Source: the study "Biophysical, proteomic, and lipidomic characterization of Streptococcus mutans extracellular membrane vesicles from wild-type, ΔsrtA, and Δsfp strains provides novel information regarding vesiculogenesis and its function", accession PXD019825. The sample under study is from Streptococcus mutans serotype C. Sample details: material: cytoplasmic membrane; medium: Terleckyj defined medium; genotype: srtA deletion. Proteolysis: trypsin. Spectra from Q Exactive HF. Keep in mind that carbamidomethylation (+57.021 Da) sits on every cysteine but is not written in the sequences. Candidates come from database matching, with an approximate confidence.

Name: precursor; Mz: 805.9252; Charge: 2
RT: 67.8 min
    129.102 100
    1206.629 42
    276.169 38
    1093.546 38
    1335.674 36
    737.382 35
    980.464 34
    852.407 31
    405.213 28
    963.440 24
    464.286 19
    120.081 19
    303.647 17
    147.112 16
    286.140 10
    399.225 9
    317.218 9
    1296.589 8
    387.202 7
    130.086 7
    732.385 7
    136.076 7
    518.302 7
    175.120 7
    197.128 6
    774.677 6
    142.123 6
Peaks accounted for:
- 147.112: y1 +K
- 317.218: y3 +GI
- 464.286: y4 +F
- 737.382: y7 +GSE
- 852.407: y8 +D
- 980.464: y9 +Q
- 1093.546: y10 +L
- 1206.629: y11 +L
- 1335.674: y12 +E
- 732.385: y13^2 +K
- 276.169: b2 +FK
- 405.213: b3 +E
- 518.302: b4 +L
- 129.102: y1-18
- 130.086: y1-17
- 963.440: y9-17
- 387.202: b3-18
- 120.081: F immonium
Match: FKELLQDGSEFGIK
Assignment confidence: very high, 99%
Modified residues: none; Chemical formula: C74H115N17O23; Calculated mass: 1609.8352 Da; Error: +0.4 ppm; Matched intensity: 87%; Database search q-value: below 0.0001; Protein: Glucose-1-phosphate thymidylyltransferase (rmlA, P95778); Observed mass: 1609.836 Da